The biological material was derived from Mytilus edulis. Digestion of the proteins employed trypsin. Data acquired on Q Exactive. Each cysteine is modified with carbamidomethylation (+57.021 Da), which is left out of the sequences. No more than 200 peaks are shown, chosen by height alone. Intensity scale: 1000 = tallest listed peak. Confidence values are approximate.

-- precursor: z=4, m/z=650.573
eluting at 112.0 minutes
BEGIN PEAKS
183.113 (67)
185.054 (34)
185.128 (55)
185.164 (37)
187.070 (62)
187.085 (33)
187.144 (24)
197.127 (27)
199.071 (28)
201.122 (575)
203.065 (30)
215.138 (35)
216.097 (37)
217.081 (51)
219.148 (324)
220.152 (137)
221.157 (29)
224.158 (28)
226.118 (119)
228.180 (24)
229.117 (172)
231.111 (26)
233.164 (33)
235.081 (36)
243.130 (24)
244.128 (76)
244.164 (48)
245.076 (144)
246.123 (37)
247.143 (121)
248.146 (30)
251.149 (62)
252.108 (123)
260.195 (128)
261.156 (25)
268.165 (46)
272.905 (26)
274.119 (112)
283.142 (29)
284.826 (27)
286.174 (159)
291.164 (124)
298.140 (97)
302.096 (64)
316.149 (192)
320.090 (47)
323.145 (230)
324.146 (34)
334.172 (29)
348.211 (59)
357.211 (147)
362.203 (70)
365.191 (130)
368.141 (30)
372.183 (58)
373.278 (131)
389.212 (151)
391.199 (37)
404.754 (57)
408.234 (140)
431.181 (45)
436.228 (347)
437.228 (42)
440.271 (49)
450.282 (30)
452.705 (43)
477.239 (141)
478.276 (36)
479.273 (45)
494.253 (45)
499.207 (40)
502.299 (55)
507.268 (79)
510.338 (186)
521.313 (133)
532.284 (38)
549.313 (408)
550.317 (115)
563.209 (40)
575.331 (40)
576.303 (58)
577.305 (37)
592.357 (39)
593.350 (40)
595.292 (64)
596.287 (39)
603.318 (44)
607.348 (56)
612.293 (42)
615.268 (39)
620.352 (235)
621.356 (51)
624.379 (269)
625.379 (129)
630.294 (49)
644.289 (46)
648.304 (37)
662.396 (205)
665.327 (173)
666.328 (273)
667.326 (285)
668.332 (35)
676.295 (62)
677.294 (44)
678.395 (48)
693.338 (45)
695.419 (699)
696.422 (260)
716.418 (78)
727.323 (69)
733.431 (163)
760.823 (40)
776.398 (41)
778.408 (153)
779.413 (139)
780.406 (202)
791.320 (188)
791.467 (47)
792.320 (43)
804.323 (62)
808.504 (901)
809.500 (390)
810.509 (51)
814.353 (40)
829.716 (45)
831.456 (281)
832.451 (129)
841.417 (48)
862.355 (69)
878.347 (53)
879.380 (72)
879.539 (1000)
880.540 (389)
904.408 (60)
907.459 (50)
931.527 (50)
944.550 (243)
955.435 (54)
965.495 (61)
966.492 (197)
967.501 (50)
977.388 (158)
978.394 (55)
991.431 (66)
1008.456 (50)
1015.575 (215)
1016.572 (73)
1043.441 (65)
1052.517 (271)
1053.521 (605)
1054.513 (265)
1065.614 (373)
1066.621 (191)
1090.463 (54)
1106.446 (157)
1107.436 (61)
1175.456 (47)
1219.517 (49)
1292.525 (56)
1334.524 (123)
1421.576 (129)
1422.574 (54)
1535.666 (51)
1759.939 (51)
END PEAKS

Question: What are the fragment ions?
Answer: y2 at 260.195 | y3 at 373.278 | y3++ at 187.144 | y4 at 510.338 | y5 at 624.379 | y6 at 695.419 | y6++ at 348.211 | y7 at 808.504 | y7++ at 404.754 | y8 at 879.539 | y8++ at 440.271 | y9 at 1065.614 | b2 at 201.122 | b3 at 316.149 | b9 at 991.431 | y5-NH3 at 607.348 | y6-NH3 at 678.395 | y7-NH3 at 791.467 | b2-H2O at 183.113 | b3-H2O at 298.140 | int(DAD) at 302.096 | int(DGM(ox)) at 320.090 | int(ANH) at 323.145 | int(IDK) at 357.211 | int(NHL) at 365.191 | int(LANH) at 436.228 | int(NHLI) at 478.276 | int(ANH) 13C at 324.146 | int(LANH) 13C at 437.228 | y5 13C at 625.379 | y6 13C at 696.422 | y8 13C at 880.540 | y9 13C at 1066.621

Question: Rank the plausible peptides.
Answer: LSDIDKDGM(ox)LDADEWALANHLIK
Match confidence: 0.99
Apparently also in the isolation window: VFSWLATMAGSK (2+, m/z 649.33): b2 at 247.143 | y3 at 291.164 | b3 at 334.172 | y4 at 362.203 | y7 at 665.327 | y8 at 778.408